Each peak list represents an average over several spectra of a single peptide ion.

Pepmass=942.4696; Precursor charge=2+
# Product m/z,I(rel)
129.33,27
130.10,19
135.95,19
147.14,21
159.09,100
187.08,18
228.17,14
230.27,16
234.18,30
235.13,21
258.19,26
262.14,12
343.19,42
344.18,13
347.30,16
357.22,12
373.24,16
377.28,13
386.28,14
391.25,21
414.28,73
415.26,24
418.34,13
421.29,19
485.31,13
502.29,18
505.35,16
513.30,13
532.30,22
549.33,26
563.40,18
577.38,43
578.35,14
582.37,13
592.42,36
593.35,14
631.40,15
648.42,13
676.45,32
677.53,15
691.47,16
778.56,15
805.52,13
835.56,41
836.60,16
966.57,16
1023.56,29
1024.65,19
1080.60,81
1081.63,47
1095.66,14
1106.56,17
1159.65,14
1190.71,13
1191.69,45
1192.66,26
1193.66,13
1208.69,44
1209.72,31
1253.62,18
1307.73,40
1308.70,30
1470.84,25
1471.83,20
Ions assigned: {"y1 +K": 147.14, "y2 +S": 234.18, "y3 +I": 347.30, "y4 +A": 418.34, "y5 +S": 505.35, "y6 +S": 592.42, "y7 +V": 691.47, "y8 +S": 778.56, "y9 +G": 835.56, "y10 +M": 966.57, "y11 +G": 1023.56, "y12 +G": 1080.60, "y13 +Q": 1208.69, "y14 +V": 1307.73, "y15 +Y": 1470.84, "b3 +GVW": 343.19, "b4 +A": 414.28, "b5 +Y": 577.38, "b6 +V": 676.45, "b11": 1106.56, "a4": 386.28, "a5": 549.33, "a6": 648.42, "imm(W)": 159.09, "b4 iso1": 415.26, "b5 iso1": 578.35, "y6 iso1": 593.35, "b6 iso1": 677.53, "y9 iso1": 836.60, "y11 iso1": 1024.65, "y12 iso1": 1081.63, "y13 iso1": 1209.72, "y14 iso1": 1308.70, "y15 iso1": 1471.83}
Putative peptide: GVWAYVQGGMGSVSSAISK [0.99]
PTMs: none
Formula: C83H130N22O26S

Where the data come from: The sample was prepared from Zea mays. Fragmentation was done with HCD. Fragments were measured at unit resolution, so match them within 0.5 m/z.